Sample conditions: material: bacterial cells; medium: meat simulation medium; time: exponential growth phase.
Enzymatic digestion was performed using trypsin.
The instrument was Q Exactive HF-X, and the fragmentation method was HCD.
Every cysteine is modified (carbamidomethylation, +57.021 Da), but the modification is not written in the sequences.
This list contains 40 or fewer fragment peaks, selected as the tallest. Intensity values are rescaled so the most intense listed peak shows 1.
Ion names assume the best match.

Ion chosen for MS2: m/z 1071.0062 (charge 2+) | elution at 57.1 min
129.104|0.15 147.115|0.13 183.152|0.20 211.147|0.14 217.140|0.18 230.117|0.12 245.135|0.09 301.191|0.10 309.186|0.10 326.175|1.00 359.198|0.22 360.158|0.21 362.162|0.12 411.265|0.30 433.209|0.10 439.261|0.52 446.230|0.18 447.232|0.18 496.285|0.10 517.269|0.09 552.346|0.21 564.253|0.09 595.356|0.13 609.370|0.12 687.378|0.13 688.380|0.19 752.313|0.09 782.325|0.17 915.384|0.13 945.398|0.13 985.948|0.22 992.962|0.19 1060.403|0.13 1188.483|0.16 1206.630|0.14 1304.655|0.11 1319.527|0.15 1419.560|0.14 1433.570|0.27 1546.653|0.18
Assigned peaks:
  147.115 y1
  433.209 y4
  564.253 y5
  752.313 y7
  915.384 y8
  1419.560 y12
  985.948 y17(2+)
  496.285 b5
  609.370 b6
  129.104 y1-H2O
Proposed sequence: GIPLDIINM(ox)QDYGMMNGDK, 60% / GIPLDVINMQDYGM(ox)MNGEK, 15% / GVPLDIINMQDYGMM(ox)NGEK, 10% / GVPLDIINMQDYGM(ox)MNGEK, 5%
Neutral mass: 2139.998 Da